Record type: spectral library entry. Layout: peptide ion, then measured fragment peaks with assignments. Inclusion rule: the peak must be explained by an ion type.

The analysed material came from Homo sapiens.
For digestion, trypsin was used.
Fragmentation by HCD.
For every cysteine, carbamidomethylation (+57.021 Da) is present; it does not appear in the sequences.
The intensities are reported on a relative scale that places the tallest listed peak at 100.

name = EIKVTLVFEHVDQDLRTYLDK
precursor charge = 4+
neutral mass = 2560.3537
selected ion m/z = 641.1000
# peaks
1) (110.07,12) "imm. H"
2) (120.08,18) "imm. F"
3) (129.10,57) "y1-H2O"
4) (130.09,12) "y1-NH3"
5) (147.11,20) "y1"
6) (215.14,28) "a2"
7) (262.14,9) "y2"
8) (452.29,18) "b4-H2O"
9) (454.76,100) "y7^2"
10) (501.59,10) "y12^3"
11) (633.82,11) "y10^2"
12) (636.59,44) "precursor-H2O^4"
13) (636.84,69) "precursor-NH3^4"
14) (637.09,65) "precursor-NH3^4+i"
15) (683.35,14) "y11^2"
16) (698.03,10) "y17^3"
17) (731.05,10) "y18^3"
18) (751.88,17) "y12^2"
19) (816.41,11) "y13^2"
20) (818.42,18) "b14-H2O^2"
21) (889.94,17) "y14^2"
ID confidence: probable, 90%